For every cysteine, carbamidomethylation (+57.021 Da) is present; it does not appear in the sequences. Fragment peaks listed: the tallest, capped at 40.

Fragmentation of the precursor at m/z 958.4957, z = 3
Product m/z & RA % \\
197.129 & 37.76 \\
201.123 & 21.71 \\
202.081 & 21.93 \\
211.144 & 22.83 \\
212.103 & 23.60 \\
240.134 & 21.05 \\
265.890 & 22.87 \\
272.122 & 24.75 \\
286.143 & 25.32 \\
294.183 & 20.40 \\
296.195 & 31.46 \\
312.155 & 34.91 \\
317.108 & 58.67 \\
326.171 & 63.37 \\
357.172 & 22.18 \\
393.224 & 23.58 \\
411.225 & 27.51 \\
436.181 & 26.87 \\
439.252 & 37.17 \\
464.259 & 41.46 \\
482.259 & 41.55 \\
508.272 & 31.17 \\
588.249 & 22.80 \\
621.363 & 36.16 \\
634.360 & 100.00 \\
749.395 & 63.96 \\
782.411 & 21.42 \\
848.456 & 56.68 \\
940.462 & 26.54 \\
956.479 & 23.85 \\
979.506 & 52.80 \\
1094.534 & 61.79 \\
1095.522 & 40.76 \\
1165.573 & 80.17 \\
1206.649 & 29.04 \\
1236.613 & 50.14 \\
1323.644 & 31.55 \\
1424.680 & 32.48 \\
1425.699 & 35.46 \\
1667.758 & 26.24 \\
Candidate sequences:
  LSLPVELPSVAGAGSATSAADMVDGLAFAR [90%]
Modifications: none
Theoretical neutral mass: 2872.4641 Da
Share of listed intensity explained: 59%
Bonds covered: 12 of 29
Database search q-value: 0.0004
Species: Cupriavidus metallidurans
Precursor neutral mass: 2872.465 Da
Fragment assignments: int PV at 197.129, b2 at 201.123, int LP at 211.144, int VDG at 272.122, b3-H2O at 296.195, int PVE at 326.171, y3 at 393.224, int LPVE at 439.252, y4 at 464.259, b6-H2O at 621.363, y6 at 634.360, y7 at 749.395, y8 at 848.456, y9 at 979.506, y10 at 1094.534, y11 at 1165.573, y12 at 1236.613, y13 at 1323.644, y14 at 1424.680

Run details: Derived from Cupriavidus metallidurans CH34. Conditions of this sample: medium: Tris-buffered mineral salt medium with sodium gluconate. Proteins were subjected to digestion with trypsin. For these measurements the instrument was Orbitrap Exploris 480 and fragmentation was done by HCD.